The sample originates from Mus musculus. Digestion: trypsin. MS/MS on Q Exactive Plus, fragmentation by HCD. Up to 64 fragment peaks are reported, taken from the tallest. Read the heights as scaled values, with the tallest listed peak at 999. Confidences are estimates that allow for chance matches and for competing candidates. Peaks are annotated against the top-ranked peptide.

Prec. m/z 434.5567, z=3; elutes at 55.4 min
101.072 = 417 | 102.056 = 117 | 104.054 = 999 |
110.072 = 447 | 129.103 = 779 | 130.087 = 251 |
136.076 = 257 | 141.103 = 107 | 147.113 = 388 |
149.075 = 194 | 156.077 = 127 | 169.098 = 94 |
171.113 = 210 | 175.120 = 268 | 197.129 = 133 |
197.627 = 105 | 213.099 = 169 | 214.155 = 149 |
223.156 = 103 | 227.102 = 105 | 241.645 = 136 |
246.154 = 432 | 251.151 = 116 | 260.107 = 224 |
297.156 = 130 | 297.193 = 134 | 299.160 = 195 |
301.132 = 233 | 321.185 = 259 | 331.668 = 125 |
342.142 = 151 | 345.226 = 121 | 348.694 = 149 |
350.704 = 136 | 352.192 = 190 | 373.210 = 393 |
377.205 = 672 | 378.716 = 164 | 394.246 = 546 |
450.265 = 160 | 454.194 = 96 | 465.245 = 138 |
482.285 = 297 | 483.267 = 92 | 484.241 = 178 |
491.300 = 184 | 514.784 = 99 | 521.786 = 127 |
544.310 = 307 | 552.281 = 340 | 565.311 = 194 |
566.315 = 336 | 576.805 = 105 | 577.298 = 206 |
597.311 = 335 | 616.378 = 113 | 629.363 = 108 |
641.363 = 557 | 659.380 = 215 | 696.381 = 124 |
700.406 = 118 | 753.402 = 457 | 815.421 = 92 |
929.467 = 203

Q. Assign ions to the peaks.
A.
m/z 101.072: immonium Q
m/z 102.056: immonium E
m/z 104.054: immonium M
m/z 129.103: y1-18
m/z 130.087: y1-17
m/z 147.113: y1
m/z 260.107: b2
m/z 350.704: y6^2
m/z 373.210: y3
m/z 465.245: y8^2
m/z 484.241: y4-17
m/z 521.786: y9^2
m/z 576.805: y10-18^2
m/z 577.298: y10-17^2
m/z 629.363: y5
m/z 700.406: y6
m/z 815.421: y7
m/z 929.467: b8

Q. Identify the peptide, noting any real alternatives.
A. MQINDAKQPEK (prob. 0.99)
Probably mixed in: IGVDHVAR [z=2] - b2 171.113, y1 175.120, y3 345.226, y4 482.285, y5 597.311, y6 696.381, y7 753.402